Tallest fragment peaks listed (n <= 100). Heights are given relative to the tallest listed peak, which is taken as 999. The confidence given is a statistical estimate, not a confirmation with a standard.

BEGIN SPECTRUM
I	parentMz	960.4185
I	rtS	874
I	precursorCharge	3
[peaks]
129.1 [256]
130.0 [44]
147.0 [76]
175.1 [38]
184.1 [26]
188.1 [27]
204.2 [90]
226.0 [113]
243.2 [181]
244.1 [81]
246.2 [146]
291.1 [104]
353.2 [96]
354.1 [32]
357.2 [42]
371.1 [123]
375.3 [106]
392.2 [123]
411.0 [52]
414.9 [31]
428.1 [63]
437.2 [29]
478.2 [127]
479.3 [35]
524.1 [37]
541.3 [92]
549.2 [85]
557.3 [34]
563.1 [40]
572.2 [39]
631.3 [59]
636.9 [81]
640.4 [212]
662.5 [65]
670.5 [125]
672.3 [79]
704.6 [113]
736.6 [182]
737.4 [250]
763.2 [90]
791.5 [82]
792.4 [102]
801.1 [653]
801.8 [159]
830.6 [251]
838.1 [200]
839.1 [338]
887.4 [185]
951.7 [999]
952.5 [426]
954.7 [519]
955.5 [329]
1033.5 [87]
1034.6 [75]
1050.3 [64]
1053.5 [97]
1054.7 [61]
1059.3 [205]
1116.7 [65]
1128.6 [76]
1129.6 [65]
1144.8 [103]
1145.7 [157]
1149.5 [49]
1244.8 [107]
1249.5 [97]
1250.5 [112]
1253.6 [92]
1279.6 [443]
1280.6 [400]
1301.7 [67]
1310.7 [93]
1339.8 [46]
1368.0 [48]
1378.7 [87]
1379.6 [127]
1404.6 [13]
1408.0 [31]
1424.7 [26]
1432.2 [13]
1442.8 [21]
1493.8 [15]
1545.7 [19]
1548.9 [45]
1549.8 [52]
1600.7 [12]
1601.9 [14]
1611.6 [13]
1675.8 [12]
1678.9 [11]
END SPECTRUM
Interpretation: MENCLGDSRHEAEKPETSENTETSGK
Probability: 0.99
Formula: C113H183N35O49S2
Theoretical neutral mass: 2878.2345 Da
Share of listed intensity explained: 41%
Neutral mass: 2878.234 Da
Order not shown by the fragments: M1-C4, S8-H10, A12-E13, P15-E16, T17-E22
Explained peaks: 147.0 = y1 +K | 204.2 = y2 +G | 291.1 = y3 +S | 392.2 = y4 +T | 1053.5 = y10 | 1279.6 = y12 +PE | 640.4 = y12++ | 704.6 = y13++ +K | 1059.3 = y19++ | 1116.7 = y20++ +D | 1144.8 = y21++ +G | 478.2 = b4 | 763.2 = b7 +LGD | 572.2 = b10++ +SRH | 636.9 = b11++ +E | 1600.7 = b14 +AEK | 801.1 = b14++ | 1244.8 = b22++ | 129.1 = y1-H2O | 243.2 = b2-H2O | 357.2 = b3-H2O | 375.3 = b3 or y4-NH3 | 736.6 = b13++ or y7 | 954.7 = precursor-H2O+++ | 479.3 = b4 isotope | 1280.6 = y12 isotope | 1601.9 = b14 isotope

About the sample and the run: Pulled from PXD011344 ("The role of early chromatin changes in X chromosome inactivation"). Organism(s): Mus musculus. The sample: strain: TX1072 female embryonic stem cell line or derived clone; material: embryonic stem cell nuclear extract; extract: anti-FLAG immunoprecipitation, on-bead digest. Protein digestion was performed with trypsin. Note that the data were acquired on Orbitrap Fusion with HCD fragmentation. Fragment masses are of low resolution, good to about 0.5 m/z.